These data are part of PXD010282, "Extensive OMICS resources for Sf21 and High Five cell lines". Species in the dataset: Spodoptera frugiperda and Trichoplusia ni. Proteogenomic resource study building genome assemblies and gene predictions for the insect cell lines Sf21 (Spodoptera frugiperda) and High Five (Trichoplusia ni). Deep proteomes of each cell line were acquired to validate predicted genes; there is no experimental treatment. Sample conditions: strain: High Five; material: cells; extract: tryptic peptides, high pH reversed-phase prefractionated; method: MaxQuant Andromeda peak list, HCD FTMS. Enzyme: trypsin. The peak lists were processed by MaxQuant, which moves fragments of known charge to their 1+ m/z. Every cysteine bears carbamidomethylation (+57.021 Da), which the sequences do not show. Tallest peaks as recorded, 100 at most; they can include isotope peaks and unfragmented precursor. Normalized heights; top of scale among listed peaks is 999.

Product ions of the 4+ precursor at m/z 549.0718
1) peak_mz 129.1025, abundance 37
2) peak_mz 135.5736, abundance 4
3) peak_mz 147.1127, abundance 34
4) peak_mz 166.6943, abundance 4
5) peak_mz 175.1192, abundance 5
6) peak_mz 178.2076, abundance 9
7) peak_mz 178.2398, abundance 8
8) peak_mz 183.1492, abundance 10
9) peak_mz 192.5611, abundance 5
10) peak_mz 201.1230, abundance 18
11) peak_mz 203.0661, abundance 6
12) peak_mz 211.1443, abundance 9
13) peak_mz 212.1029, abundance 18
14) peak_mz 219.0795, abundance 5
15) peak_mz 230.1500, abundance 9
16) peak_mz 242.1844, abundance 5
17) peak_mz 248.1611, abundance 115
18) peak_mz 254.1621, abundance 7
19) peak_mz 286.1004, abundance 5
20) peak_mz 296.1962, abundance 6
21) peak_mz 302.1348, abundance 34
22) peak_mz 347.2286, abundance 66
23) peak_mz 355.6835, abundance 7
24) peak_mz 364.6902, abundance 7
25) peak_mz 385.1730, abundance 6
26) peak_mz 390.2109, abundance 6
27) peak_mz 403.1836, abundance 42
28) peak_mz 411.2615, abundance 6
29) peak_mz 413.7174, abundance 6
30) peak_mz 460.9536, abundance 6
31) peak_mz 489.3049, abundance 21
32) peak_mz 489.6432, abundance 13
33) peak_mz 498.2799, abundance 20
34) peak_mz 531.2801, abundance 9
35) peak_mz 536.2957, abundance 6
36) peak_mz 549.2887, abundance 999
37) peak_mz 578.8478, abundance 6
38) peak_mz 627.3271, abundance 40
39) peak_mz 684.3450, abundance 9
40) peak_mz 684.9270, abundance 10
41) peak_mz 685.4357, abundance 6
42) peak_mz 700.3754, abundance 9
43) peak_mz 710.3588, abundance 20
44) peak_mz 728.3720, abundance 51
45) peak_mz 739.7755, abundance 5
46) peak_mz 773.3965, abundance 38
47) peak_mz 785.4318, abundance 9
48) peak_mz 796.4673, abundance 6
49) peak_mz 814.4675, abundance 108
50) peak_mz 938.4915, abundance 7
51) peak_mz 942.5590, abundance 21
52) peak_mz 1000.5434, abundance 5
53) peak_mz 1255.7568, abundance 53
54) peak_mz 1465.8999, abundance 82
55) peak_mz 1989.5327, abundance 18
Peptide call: RPPFETPLVTLKPSVAEALK 99%
PTMs: none
Elemental formula: C102H169N25O28
Matched intensity: 29%
Bond coverage: 10 of 19
Protein match: Cysteine and histidine-rich domain-containing protein (LOC113497396, A0A7E5VX96)
Location: 105-124
Species: Trichoplusia ni
Measured neutral mass: 2192.258 Da
Residues whose order the peaks leave open: R1-P2, P3-F4, T10-L11, P13-L19
Labelled peaks: 129.1025 (y1-H2O); 147.1127 (y1); 183.1492 (PL-CO internal); 201.1230 (VT internal); 211.1443 (PL internal); 242.1844 (y2-H2O); 254.1621 (b2); 355.6835 (b6-H2O++); 364.6902 (b6++); 411.2615 (TPLV internal); 489.3049 (y14+++); 489.6432 (y14+++ isotope); 498.2799 (b4); 578.8478 (y11++); 627.3271 (b5); 684.9270 (y13++); 700.3754 (a6); 710.3588 (b6-H2O); 728.3720 (b6); 796.4673 (y8-H2O); 814.4675 (y8); 942.5590 (y9); 1255.7568 (y12); 1465.8999 (y14)